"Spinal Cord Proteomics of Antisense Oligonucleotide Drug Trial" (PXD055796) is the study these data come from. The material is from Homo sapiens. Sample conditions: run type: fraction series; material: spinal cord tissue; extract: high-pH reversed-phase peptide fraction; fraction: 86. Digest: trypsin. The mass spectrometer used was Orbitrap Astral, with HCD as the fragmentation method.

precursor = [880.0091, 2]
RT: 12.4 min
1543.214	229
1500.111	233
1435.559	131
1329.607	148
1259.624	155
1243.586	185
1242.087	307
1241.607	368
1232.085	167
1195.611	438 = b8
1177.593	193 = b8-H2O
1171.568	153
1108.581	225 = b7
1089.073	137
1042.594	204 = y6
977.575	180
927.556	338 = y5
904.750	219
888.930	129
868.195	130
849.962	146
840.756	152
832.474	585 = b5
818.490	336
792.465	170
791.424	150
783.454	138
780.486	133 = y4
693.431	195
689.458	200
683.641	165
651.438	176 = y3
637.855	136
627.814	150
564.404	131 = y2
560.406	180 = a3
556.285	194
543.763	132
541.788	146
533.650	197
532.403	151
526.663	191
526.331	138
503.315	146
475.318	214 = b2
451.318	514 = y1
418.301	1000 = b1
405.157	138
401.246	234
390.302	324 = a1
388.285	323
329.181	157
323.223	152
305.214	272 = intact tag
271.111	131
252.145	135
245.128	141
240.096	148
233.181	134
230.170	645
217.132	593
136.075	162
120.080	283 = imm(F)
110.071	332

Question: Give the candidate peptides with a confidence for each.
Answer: [TMTpro]-LGLEDFESLK[TMTpro]
Reliability: high, 99%

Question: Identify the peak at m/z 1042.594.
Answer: That's y6 at m/z 1042.594, in other words the last 6 residues (DFESLK), charge 1+.

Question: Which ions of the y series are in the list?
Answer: y1, y2, y3, y4, y5 and y6.

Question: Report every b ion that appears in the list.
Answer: b1, b2, b5, b7 and b8.

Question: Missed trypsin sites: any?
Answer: Zero.